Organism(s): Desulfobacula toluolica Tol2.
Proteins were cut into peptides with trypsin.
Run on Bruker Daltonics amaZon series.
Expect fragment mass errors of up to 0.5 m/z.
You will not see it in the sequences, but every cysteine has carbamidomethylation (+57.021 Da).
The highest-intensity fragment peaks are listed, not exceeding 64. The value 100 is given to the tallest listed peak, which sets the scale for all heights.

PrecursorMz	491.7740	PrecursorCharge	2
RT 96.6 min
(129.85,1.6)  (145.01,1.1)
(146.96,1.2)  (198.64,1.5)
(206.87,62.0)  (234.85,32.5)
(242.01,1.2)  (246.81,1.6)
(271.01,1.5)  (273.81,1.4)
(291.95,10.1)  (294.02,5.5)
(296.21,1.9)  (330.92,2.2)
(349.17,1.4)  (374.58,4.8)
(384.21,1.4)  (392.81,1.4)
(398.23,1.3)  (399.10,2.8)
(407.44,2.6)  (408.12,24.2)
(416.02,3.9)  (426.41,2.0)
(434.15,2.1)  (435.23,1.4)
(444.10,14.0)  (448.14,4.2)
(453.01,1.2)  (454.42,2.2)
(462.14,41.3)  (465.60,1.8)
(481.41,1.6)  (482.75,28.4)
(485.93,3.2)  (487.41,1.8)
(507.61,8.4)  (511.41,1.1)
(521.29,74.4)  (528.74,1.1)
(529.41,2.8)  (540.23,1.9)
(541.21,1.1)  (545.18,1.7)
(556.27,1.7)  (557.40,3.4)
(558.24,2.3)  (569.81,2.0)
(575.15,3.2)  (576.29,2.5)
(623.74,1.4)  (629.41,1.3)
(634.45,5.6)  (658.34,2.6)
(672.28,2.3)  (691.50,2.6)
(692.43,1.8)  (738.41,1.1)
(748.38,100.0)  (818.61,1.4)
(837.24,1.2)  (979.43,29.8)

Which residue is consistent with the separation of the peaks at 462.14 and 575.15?
Gap 113.01: leucine or isoleucine (L/I), residue mass 113.08.

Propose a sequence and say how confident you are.
SFGGIINFK
P(correct): 99%

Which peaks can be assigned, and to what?
y2 at 294.02, y3 at 408.12, y4 at 521.29, y5 at 634.45, y6 at 691.50, y7 at 748.38, y7^2+ at 374.58, y8^2+ at 448.14, b2 at 234.85, b3 at 291.95, b5 at 462.14, b6 at 575.15, b4-18 at 330.92, b5-18 at 444.10, b6-18 at 557.40, b7-17 at 672.28, a2 at 206.87, a5 at 434.15, parent-18^2+ at 482.75

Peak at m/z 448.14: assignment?
Peak at m/z 448.14, assigned y8^2+: the last 8 residues (FGGIINFK), charge 2+.

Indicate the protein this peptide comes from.
TonB-dependent receptor (TOL2_C37560, K0NSF6), residues 153 to 161.

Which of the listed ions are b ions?
b2, b3, b5 and b6.